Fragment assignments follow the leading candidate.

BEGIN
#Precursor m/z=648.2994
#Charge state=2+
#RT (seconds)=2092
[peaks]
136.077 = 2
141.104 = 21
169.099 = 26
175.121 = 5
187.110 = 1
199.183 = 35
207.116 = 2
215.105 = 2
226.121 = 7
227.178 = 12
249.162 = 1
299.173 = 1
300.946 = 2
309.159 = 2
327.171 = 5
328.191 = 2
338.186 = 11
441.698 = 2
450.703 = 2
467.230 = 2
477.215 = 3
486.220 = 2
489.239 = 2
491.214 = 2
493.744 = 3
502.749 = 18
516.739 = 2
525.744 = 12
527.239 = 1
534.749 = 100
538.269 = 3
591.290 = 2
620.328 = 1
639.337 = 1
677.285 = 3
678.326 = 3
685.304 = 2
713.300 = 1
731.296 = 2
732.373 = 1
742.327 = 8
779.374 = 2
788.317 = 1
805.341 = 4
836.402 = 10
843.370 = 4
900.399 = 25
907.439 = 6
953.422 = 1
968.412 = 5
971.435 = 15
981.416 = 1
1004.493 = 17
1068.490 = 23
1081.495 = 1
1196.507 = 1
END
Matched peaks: 175.121 -> y1, 677.285 -> y5, 805.341 -> y6, 968.412 -> y7, 1081.495 -> y8, 1196.507 -> y9, 215.105 -> b2, 328.191 -> b3, 788.317 -> y6-NH3, 187.110 -> a2, 136.077 -> Y immonium
Ranking:
1. VDIYQEDEER | 90%
Modifications: none
Error: +12.7 ppm
Matched intensity: 6%
Bonds covered: 6 of 9
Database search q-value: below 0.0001
Protein: HPr kinase/phosphorylase (hprK, A0AB35FYP4)
Measured neutral mass: 1294.584 Da
Another precursor seems to contribute: IIPAGTGM[+15.9949]AEYR, charge 2, m/z 647.84; its peaks: 227.178 -> b2, 338.186 -> y2, 467.230 -> y3, 538.269 -> y4, 685.304 -> y5, 742.327 -> y6, 900.399 -> y8, 971.435 -> y9, 1068.490 -> y10

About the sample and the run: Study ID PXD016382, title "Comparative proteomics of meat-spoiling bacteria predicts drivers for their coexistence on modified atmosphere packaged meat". Conditions of this sample: material: bacterial cells; medium: meat simulation medium; time: exponential growth phase. The enzyme used for digestion was trypsin. Fragmentation by HCD; spectra measured on Q Exactive HF-X.